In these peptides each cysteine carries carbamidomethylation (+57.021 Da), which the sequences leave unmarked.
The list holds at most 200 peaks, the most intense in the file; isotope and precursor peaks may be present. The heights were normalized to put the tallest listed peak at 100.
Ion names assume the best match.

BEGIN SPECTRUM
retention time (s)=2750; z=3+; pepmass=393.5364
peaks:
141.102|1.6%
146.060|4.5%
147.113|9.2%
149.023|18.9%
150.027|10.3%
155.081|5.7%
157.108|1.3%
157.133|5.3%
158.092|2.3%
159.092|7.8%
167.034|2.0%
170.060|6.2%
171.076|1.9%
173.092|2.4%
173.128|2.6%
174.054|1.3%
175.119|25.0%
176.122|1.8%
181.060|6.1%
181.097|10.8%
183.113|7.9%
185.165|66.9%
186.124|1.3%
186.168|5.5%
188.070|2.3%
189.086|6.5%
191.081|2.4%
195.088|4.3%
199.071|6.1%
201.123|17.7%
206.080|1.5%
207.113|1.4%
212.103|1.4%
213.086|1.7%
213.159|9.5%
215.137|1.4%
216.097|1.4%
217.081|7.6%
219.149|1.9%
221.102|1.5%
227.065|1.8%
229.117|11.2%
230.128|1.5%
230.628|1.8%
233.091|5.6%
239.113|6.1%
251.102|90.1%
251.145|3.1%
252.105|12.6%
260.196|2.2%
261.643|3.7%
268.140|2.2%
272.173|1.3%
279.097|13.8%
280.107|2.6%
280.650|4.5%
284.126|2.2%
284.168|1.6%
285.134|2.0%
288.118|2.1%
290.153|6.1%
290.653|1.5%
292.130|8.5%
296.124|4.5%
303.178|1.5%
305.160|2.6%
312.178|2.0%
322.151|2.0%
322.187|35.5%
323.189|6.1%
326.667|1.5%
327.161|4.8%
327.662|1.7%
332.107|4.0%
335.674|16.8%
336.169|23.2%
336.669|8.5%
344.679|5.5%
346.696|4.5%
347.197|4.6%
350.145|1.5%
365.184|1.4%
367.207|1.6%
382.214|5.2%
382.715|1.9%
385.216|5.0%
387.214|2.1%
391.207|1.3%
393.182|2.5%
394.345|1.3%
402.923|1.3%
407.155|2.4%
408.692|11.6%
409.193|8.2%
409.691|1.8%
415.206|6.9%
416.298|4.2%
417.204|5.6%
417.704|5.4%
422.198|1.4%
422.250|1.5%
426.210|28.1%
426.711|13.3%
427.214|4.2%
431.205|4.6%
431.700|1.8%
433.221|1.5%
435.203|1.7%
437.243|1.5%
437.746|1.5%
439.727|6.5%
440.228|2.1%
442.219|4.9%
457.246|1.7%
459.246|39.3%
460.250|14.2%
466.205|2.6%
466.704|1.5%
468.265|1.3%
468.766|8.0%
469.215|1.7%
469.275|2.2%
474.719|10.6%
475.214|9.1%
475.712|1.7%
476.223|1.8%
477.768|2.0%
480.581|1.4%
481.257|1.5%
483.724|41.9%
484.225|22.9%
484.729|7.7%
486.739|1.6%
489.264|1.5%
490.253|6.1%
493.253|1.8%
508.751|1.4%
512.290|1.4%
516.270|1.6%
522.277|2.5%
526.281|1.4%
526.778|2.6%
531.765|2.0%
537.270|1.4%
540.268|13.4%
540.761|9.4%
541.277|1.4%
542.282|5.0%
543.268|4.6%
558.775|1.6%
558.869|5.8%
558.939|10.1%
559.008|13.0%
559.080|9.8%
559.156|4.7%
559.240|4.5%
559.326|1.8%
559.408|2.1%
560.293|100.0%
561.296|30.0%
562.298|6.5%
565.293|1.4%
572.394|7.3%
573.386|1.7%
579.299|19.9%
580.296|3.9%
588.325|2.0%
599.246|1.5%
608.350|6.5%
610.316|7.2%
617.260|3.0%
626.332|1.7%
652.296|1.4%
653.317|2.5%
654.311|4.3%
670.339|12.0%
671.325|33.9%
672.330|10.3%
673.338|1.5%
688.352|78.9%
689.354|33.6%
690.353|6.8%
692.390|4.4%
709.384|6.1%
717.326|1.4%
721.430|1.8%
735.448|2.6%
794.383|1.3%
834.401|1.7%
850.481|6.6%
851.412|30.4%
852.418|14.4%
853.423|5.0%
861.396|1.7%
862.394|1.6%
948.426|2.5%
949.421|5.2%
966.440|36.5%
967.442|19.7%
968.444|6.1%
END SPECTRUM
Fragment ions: 175.119 is y1, 322.187 is y2, 459.246 is y3, 230.128 is y3++, 560.293 is y4, 280.650 is y4++, 688.352 is y5, 344.679 is y5++, 851.412 is y6, 426.210 is y6++, 966.440 is y7, 483.724 is y7++, 540.268 is y8++, 213.159 is b2, 157.108 is y1-H2O, 158.092 is y1-NH3, 305.160 is y2-NH3, 442.219 is y3-NH3, 542.282 is y4-H2O, 543.268 is y4-NH3, 670.339 is y5-H2O, 671.325 is y5-NH3, 335.674 is y5-H2O++, 336.169 is y5-NH3++, 417.204 is y6-H2O++, 948.426 is y7-H2O, 949.421 is y7-NH3, 474.719 is y7-H2O++, 475.214 is y7-NH3++, 185.165 is a2, 201.123 is internal-ID-CO, 221.102 is internal-TH-H2O, 229.117 is internal-ID, 239.113 is internal-TH, 251.102 is internal-DY-CO, 279.097 is internal-DY, 285.134 is internal-HF, 292.130 is internal-YQ, 407.155 is internal-DYQ, 176.122 is y1 M+1, 186.168 is a2 M+1, 252.105 is internal-DY-CO M+1, 323.189 is y2 M+1, 336.669 is y5-NH3++ M+1, 417.704 is y6-H2O++ M+1, 426.711 is y6++ M+1, 427.214 is y6++ M+2, 460.250 is y3 M+1, 475.712 is y7-NH3++ M+1, 484.225 is y7++ M+1, 484.729 is y7++ M+2, 561.296 is y4 M+1, 562.298 is y4 M+2, 672.330 is y5-NH3 M+1, 673.338 is y5-NH3 M+2, 689.354 is y5 M+1, 690.353 is y5 M+2, 852.418 is y6 M+1, 853.423 is y6 M+2, 967.442 is y7 M+1, 968.444 is y7 M+2
Likeliest peptide: VIDYQTHFR (99%)
Mods: none
Elemental formula: C54H79N15O15
Monoisotopic mass: 1177.5880 Da
Matched intensity: 67%
Cleavages seen: 8 of 8
Measured neutral mass: 1177.587 Da

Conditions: The sample material stems from Homo sapiens. Fragmentation | HCD.